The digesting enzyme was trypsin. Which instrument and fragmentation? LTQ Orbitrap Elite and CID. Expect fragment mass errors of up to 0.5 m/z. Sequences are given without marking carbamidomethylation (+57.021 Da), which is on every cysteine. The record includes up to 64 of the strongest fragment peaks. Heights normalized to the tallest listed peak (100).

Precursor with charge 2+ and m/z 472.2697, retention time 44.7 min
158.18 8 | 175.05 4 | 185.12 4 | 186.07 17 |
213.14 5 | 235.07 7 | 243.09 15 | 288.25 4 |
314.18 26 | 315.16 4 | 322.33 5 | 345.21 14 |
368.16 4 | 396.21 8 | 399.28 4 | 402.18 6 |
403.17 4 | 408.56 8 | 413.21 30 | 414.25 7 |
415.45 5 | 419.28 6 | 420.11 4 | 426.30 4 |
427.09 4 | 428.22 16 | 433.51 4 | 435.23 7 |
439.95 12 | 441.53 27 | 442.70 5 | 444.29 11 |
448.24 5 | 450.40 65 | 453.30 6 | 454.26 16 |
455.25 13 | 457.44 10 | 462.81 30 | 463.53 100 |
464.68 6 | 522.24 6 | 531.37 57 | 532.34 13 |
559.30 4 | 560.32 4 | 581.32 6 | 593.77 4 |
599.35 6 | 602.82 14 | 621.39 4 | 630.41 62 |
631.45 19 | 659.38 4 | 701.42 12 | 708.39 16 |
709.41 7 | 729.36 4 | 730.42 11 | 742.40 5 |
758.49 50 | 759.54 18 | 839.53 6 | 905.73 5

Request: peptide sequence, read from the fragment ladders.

For the precursor at m/z 472.2697 in charge state 2+, the neutral mass is 942.525 Da.

From a start of water plus a proton (19.018), the y ions read from the C-terminal end:
y1 175.05: +156.03 = R
y2 288.25: +113.20 = L/I
y3 345.21: +56.96 = G
y4 444.29: +99.08 = V
y5 531.37: +87.08 = S
y6 630.41: +99.04 = V
y7 701.42: +71.01 = A
y8 758.49: +57.07 = G
Between the last y ion and the whole peptide (MH+): 185.04 = a gap, perhaps A + N, or G + K/Q

From a start of one proton (1.007), the b ions read from the N-terminal end:
b2 186.07: +185.06 = a gap, perhaps A + N, or G + K/Q
b3 243.09: +57.02 = G
b4 314.18: +71.09 = A
b5 413.21: +99.03 = V
b? 599.35: +186.14 = a gap, perhaps W, or A + D, or E + G, or S + V
Gap between the last b ion and the whole peptide (MH+, less water): 326.17 = perhaps Y + Y

Putting the steps together: <185.06>GAVSVGLR. This is not a full sequence. Read L as L or I.

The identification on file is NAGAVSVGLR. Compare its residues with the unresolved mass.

The gap of 185.06 is NA, calculated 185.080.
Whole peptide: calculated 942.525 Da, measured 942.525.

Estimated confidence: 99%
Peak labels: 175.05 y1 | 186.07 b2 | 243.09 b3 | 288.25 y2 | 314.18 b4 | 345.21 y3 | 396.21 b5-NH3 | 413.21 b5 | 414.25 b5 iso1 | 426.30 y4-H2O | 444.29 y4 | 463.53 p-H2O^2 | 531.37 y5 | 532.34 y5 iso1 | 581.32 b7-H2O | 599.35 b7 | 630.41 y6 | 631.45 y6 iso1 | 701.42 y7 | 758.49 y8 | 759.54 y8 iso1